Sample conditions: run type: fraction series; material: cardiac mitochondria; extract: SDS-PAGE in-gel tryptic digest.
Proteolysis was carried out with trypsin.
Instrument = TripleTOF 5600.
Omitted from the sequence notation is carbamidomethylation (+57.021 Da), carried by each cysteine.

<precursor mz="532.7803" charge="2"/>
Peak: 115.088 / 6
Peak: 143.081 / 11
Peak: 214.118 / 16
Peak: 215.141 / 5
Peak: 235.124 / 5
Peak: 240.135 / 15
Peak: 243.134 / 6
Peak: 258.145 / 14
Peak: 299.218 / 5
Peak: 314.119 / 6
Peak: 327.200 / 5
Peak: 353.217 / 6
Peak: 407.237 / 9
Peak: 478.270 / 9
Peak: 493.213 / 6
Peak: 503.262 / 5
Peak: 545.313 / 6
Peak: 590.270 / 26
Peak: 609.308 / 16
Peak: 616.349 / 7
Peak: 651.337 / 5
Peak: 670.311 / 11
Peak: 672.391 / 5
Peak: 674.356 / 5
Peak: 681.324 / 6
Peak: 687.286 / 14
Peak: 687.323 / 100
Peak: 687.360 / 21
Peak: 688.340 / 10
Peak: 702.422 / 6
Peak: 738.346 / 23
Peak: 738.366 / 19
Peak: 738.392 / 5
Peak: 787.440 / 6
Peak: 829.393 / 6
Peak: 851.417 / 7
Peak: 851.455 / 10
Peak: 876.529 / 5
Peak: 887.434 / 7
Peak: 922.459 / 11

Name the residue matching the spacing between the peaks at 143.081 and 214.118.
The peaks are 71.037 apart, matching alanine (A) with residue mass 71.037.

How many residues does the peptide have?
The peptide is 10 residues long.

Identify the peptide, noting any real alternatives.
AAALEMAM(ox)IK
How sure: very strong

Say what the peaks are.
- 115.088: a2
- 143.081: b2
- 214.118: b3
- 327.200: b4
- 407.237: y3
- 478.270: y4
- 545.313: y5-CH4SO
- 609.308: y5
- 674.356: y6-CH4SO
- 738.346: y6
- 787.440: y7-CH4SO
- 922.459: y8

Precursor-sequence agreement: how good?
+5.1 ppm, based on a calculated m/z of 532.7776.